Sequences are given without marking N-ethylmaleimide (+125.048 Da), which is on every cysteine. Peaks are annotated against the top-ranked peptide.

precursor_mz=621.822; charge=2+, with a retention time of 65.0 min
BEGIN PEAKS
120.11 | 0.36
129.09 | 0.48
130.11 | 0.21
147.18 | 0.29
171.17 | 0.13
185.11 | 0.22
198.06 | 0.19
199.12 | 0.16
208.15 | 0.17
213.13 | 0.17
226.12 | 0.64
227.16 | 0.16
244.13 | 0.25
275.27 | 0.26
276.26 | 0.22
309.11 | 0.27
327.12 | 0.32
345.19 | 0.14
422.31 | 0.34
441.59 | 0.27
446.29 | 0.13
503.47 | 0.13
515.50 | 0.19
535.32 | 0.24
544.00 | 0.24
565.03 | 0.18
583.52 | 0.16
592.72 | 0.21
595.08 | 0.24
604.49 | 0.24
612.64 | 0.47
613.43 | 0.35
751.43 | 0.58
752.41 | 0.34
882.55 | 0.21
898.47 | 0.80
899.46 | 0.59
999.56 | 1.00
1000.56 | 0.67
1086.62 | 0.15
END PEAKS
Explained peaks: 147.18 y1+ +K, 275.27 y2+ +K, 422.31 y3+ +F, 535.32 y4+ +L, 751.43 y6+ +SE, 898.47 y7+ +F, 999.56 y8+ +T, 1086.62 y9+ +S, 544.00 y9++, 244.13 b2+ +[Acetyl]-NS, 345.19 b3+ +T, 226.12 b2-H2O+, 327.12 b3-H2O+, 129.09 a1+, 612.64 parent-H2O++, 120.11 imm. F, 752.41 y6+ 13C, 1000.56 y8+ 13C
Best match: [Acetyl]-NSTFSELFKK
Confidence: uncertain, 50%
Lower-ranked matches: [Acetyl]-NSTFSEIFKK (uncertain, 50%)
Precursor neutral mass: 1241.629 Da

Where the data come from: Organisms in this study: Homo sapiens and Mus musculus. Conditions of this sample: extract: in-gel tryptic digest. enzyme=trypsin. Fragment spectra were generated by HCD and measured on Orbitrap Fusion Lumos. Low-resolution MS/MS; allow 0.5 m/z on fragment masses.